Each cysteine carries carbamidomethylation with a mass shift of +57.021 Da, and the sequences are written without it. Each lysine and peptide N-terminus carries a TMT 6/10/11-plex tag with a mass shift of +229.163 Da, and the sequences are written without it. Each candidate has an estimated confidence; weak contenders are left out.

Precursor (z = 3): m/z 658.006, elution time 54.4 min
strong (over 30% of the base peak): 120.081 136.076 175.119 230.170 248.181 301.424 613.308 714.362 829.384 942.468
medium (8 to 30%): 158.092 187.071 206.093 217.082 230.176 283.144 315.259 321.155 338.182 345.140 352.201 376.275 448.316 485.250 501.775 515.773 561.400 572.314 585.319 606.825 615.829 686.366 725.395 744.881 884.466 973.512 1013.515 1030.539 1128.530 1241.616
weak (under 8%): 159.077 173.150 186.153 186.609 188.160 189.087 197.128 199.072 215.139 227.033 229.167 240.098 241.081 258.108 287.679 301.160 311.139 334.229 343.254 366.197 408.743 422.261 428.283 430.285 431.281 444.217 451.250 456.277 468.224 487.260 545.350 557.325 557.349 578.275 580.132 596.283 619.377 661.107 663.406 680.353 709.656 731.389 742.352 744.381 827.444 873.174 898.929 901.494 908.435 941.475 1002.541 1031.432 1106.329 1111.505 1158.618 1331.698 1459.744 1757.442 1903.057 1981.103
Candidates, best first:
- SREELGELSEQFYR, probability 99%
Chemical formula: C83[13C]4H135N22[15N]O29; Calculated mass: 1970.9901 Da; Share of listed intensity explained: 66%; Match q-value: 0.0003; Measured neutral mass: 1970.996 Da; Residues the ladder does not order: S1-E4
What each peak is: 120.081 is immonium F, 136.076 is immonium Y, 158.092 is y1-NH3, 159.077 is int. GE-CO, 175.119 is y1, 187.071 is int. GE, 189.087 is int. SE-CO, 199.072 is int. SE-H2O, 217.082 is int. SE, 230.170 is whole tag, 240.098 is int. EQ-H2O, 258.108 is int. EQ, 283.144 is int. FY-CO, 311.139 is int. FY, 321.155 is y2-NH3, 338.182 is y2, 345.140 is int. SEQ, 366.197 is b4^2, 451.250 is b6^2, 456.277 is b2-NH3, 468.224 is y3-NH3, 485.250 is y3, 515.773 is b7^2, 572.314 is b8^2, 585.319 is b3-NH3, 596.283 is y4-NH3, 606.825 is b9-H2O^2, 613.308 is y4, 615.829 is b9^2, 680.353 is b10^2, 714.362 is b4-NH3, 731.389 is b4, 742.352 is y5, 744.381 is b11^2, 827.444 is b5-NH3, 829.384 is y6, 884.466 is b6-NH3, 901.494 is b6, 942.468 is y7, 1002.541 is a7, 1013.515 is b7-NH3, 1030.539 is b7, 1111.505 is y9-NH3, 1128.530 is y9, 1241.616 is y10

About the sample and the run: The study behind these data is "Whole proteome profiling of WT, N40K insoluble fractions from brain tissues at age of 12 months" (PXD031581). The sample analysed here came from Mus musculus. Protease: trypsin. Instrument = Q Exactive HF; fragmentation = HCD.